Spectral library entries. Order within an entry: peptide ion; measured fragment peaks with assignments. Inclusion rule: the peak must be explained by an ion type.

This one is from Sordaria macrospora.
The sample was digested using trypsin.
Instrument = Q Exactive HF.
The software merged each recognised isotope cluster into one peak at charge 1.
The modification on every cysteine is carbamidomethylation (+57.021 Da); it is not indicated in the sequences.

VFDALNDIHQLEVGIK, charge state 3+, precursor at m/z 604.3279
129.103 <236> <y1-H2O>
130.087 <230> <y1-NH3>
147.113 <324> <y1>
187.071 <181> <internal DA>
219.150 <999> <a2>
235.107 <147> <internal FD-CO>
247.144 <173> <b2>
263.104 <266> <internal FD>
300.156 <122> <internal DAL>
317.219 <342> <y3>
334.139 <235> <internal FDA>
343.162 <202> <internal LND>
362.173 <196> <b3>
416.287 <333> <y4>
462.270 <211> <y8(2+)>
545.329 <116> <y5>
658.409 <159> <y6>
689.885 <173> <y12(2+)>
725.409 <261> <y13(2+)>
774.401 <170> <y14-NH3(2+)>
786.476 <248> <y7>
923.535 <660> <y8>
1036.606 <120> <y9>
1265.683 <611> <y11>
1564.837 <752> <y14>
1711.893 <322> <y15>
Confidence in the match: secure